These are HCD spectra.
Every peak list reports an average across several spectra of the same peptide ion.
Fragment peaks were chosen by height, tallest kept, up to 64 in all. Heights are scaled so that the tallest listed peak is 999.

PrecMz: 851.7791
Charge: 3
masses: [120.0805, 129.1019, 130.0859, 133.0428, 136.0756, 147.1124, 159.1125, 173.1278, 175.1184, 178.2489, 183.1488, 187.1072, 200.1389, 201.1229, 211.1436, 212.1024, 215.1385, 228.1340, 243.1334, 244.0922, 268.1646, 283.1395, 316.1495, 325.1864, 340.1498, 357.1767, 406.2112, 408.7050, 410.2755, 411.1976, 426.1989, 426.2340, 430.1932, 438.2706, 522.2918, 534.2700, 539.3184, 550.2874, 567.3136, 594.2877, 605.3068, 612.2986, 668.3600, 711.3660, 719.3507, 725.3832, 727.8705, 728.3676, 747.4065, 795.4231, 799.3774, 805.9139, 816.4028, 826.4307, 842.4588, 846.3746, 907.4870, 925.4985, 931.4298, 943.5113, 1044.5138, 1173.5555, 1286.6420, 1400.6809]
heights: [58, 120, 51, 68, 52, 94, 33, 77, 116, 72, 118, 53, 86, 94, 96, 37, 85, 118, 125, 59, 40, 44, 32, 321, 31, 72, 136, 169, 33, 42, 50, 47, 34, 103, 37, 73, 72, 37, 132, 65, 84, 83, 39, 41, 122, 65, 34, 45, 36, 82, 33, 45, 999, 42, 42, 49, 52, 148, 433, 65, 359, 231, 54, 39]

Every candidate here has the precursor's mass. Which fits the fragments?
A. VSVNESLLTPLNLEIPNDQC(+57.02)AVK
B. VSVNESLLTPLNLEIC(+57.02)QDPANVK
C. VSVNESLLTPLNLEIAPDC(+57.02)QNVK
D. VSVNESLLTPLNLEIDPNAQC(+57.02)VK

D, that is, VSVNESLLTPLNLEIDPNAQC(+57.02)VK. The counts of b and y ions that match are 12 for A, 10 for B, 10 for C and 16 for D.

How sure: firm, 99%
Peak labels:
y7	816.4028
y8	931.4298
y9	1044.5138
internal-PLN	325.1864
y10	1173.5555
y7^2+	408.7050
b9-18	925.4985
y3	406.2112
internal-PLNLE	567.3136
internal-LE	243.1334
y6	719.3507
y1-18	129.1019
internal-LN	228.1340
internal-PL-28	183.1488
internal-PLNL	438.2706
internal-PL	211.1436
internal-SL	201.1229
y1	147.1124
internal-LN-28	200.1389
internal-LT	215.1385
y5	605.3068
internal-SL-28	173.1278
y4	534.2700
internal-NLE	357.1767
imm C(cam)	133.0428
b9	943.5113
internal-NE	244.0922
y11	1286.6420
b2	187.1072
y1-17	130.0859
internal-TPLN	426.2340
y14^2+	805.9139
internal-PNA	283.1395
internal-PNAQ	411.1976
b8	842.4588
b7-18	711.3660
b3-18	268.1646
y12	1400.6809
internal-PN	212.1024
internal-SVNE	430.1932
y7-17	799.3774
a2	159.1125